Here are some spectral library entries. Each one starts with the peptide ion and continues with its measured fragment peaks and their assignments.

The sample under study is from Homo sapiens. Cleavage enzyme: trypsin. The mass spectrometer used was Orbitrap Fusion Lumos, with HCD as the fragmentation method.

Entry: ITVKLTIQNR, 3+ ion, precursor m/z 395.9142
378.28(100)
129.10(72)
120.08(37)
136.08(36)
175.12(34) (y1)
744.44(28) (y6)
631.35(23) (y5)
173.13(17)
147.11(13)
436.77(12) (y7^2)
872.53(12) (y7)
143.12(11)
417.22(10) (y3)
187.14(10) (a2)
130.09(10)
377.15(9)
426.22(9)
548.30(9)
201.12(8)
177.10(8)
171.15(7)
167.08(7)
536.83(6) (y9^2)
478.27(6)
288.20(6)
289.16(6) (y2)
530.30(6) (y4)
483.27(6)
750.44(5)
215.14(5) (b2)
233.16(5)
547.30(5)
158.09(5) (y1-17)
147.04(5)
621.35(5)
149.13(5)
593.29(5)
185.16(5)
532.31(5)
240.13(4)
Posterior probability: 0.99

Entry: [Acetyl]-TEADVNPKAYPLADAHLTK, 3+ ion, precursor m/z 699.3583
129.10(100) (y1-18)
136.08(87) (immonium Y)
965.54(70) (y9)
912.99(58) (y17^2 iso1)
167.09(45)
968.47(43) (b9)
755.41(43) (y7)
255.10(41) (b2-18)
120.08(39)
977.50(36)
175.12(35)
147.11(35) (y1)
819.45(32) (y15^2)
713.39(30) (y13^2 iso1)
876.97(30) (y16^2)
1131.54(28) (b10)
483.27(28) (y9^2)
912.48(27) (y17^2)
856.42(26)
712.90(24) (y13^2)
689.86(24)
126.05(22)
690.85(21)
693.69(20) (precursor-17^3)
977.01(20) (y18^2)
459.17(20) (b4)
226.15(20) (internal PK)
773.37(19)
667.37(18)
143.12(17)
201.12(16)
215.14(16) (internal LT)
903.97(16) (y17-17^2)
569.35(16) (y5)
690.34(15)
822.41(15)
866.41(15)
869.48(15)
970.46(14)
628.28(14)
Posterior probability: 0.99

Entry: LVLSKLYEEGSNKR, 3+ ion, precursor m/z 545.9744
712.38(100) (y12^2)
185.16(65) (a2)
129.10(41)
655.84(33) (y11^2)
761.90(30) (y13^2)
213.16(23) (b2)
982.46(19) (y8)
136.08(16) (immonium Y)
244.17(12)
1095.54(12) (y9)
612.32(11) (y10^2)
175.12(11) (y1)
726.37(11)
690.35(11) (y6)
819.39(11) (y7)
147.11(10)
561.31(9) (y5)
475.26(9) (y12^3)
120.08(8)
864.40(7)
143.12(7)
548.27(7) (y9^2)
157.13(7)
199.18(6)
694.86(6)
508.27(6) (y13^3)
729.89(6)
703.87(5) (y12-17^2)
694.38(5)
201.12(5) (internal LS)
536.79(5)
703.38(5) (y12-18^2)
216.13(5) (internal SK)
540.29(5)
167.08(5)
130.09(5)
711.89(5)
173.13(4) (internal LS-28)
830.50(4)
754.42(4)
Posterior probability: 0.99

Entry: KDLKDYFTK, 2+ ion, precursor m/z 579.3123
129.10(100) (y1-18)
136.08(55) (immonium Y)
175.12(38)
147.11(36) (y1)
515.28(30)
570.31(27) (precursor-18^2)
120.08(22) (immonium F)
143.12(21)
762.36(21)
561.31(20)
130.09(20) (y1-17)
562.30(17)
475.00(17)
1029.52(16) (y8)
875.45(15)
691.32(14)
187.14(13)
185.17(13)
173.13(12)
571.32(11)
704.34(11)
225.10(11)
215.14(10)
284.20(10)
673.33(10) (y5)
274.19(9)
199.18(9)
167.08(9)
462.77(9)
258.15(9)
171.11(9)
573.64(9)
574.30(9)
646.32(9)
813.50(9)
1012.54(8)
286.12(8)
149.13(8)
801.40(8) (y6)
244.17(8)
Posterior probability: 0.99

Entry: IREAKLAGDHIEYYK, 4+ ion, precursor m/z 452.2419
129.10(100) (y1-18)
136.08(42) (immonium Y)
147.11(41) (y1)
756.36(34)
130.09(30) (y1-17)
175.12(23)
120.08(20)
347.18(19)
548.25(19) (y9^2)
546.30(17) (b10^2)
588.27(15)
598.37(14) (b5)
728.37(12)
585.29(12)
693.36(12)
185.16(11)
354.66(10)
448.23(10)
437.57(10)
422.22(10)
491.25(10)
470.27(9) (b4)
143.12(9)
605.30(9)
448.48(9)
356.23(9) (b6^2)
500.25(8)
315.20(8)
443.73(8)
774.38(8)
565.29(8)
602.27(8) (y4)
715.36(8) (y5)
532.30(7)
667.36(7) (b12^2)
587.38(7)
646.33(7)
546.79(7)
547.29(7)
627.36(7)
Posterior probability: 0.99

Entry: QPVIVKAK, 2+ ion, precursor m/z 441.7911
432.79(100) (precursor-18^2)
129.10(92) (y1-18)
433.28(74) (precursor-17^2)
147.11(30) (y1)
357.22(29)
359.19(28)
445.31(27) (y4)
409.75(25)
130.09(24) (y1-17)
175.12(21)
558.40(20) (y5)
423.78(19)
209.09(17) (b2-17)
657.46(16) (y6)
346.24(15) (y3)
218.15(14) (y2)
393.25(13)
208.11(12) (b2-18)
421.25(11) (b4-17)
185.16(9)
647.42(9) (b6-18)
181.10(9)
409.25(8)
329.23(7) (y6^2)
598.34(7)
700.46(7)
136.08(6)
143.12(6)
419.73(6)
280.17(6)
754.37(6)
420.24(6)
120.08(6)
433.22(6)
436.26(6)
428.26(6)
313.20(5)
240.13(5)
736.47(5) (b7)
426.24(5)
Posterior probability: 0.99